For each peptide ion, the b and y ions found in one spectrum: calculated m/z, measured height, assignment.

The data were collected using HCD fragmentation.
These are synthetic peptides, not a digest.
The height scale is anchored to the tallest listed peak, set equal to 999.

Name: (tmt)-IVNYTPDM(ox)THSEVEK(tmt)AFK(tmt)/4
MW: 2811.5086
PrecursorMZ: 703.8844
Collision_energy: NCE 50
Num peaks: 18
343.25 749 b1
376.28 220 y1
442.32 549 b2
476.32 40 y4(2+)
523.34 160 y2
540.84 40 y5(2+)
556.37 999 b3
590.38 40 y6(2+)
594.38 170 y3
654.90 30 y7(2+)
698.42 90 y8(2+)
719.43 270 b4
766.95 20 y9(2+)
820.48 130 b5
951.64 20 y4
1032.56 60 b7
1080.68 20 y5
1395.82 10 y8

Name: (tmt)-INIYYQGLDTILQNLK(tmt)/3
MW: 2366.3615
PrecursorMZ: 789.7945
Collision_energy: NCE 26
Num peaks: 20
366.23 80 y4(2+)
376.28 719 y1
422.78 180 y5(2+)
489.36 390 y2
529.84 70 y7(2+)
570.38 120 b3
603.40 819 y3
731.46 849 y4
733.44 350 b4
844.55 999 y5
896.51 320 b5
957.63 60 y6
1024.57 300 b6
1058.68 70 y7
1081.59 290 b7
1173.70 110 y8
1194.67 160 b8
1309.70 120 b9
1410.75 200 b10
1523.83 160 b11

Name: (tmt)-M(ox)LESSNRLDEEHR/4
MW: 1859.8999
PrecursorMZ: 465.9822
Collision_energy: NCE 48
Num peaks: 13
156.59 40 y2(2+)
175.12 669 y1
312.18 420 y2
377.21 999 b1
441.22 80 y3
490.29 170 b2
534.76 10 y8(2+)
570.26 110 y4
578.28 30 y9(2+)
619.33 10 b3
621.79 30 y10(2+)
685.29 80 y5
798.37 50 y6

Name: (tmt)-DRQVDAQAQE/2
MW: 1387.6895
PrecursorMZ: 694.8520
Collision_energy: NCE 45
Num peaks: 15
148.06 60 y1
276.12 30 y2
345.20 120 b1
422.23 999 b5(2+)
457.75 140 b6(2+)
501.30 130 b2
521.78 300 b7(2+)
557.30 40 b8(2+)
629.36 30 b3
728.43 40 b4
843.45 430 b5
914.49 140 b6
1042.55 90 b7
1044.51 20 y9
1113.58 20 b8

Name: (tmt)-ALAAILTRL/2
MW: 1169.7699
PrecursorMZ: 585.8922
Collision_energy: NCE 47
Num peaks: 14
288.20 60 y2
301.21 360 b1
389.25 90 y3
414.29 240 b2
485.33 529 b3
502.33 70 y4
520.34 20 b8(2+)
556.37 999 b4
615.42 20 y5
669.45 330 b5
686.46 30 y6
757.49 100 y7
782.53 50 b6
870.58 40 y8

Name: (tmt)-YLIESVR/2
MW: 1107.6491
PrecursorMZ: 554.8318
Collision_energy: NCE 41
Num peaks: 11
175.12 999 y1
274.19 60 y2
361.22 240 y3
393.23 509 b1
490.26 80 y4
506.32 509 b2
603.35 100 y5
619.40 350 b3
716.43 180 y6
748.44 390 b4
835.48 190 b5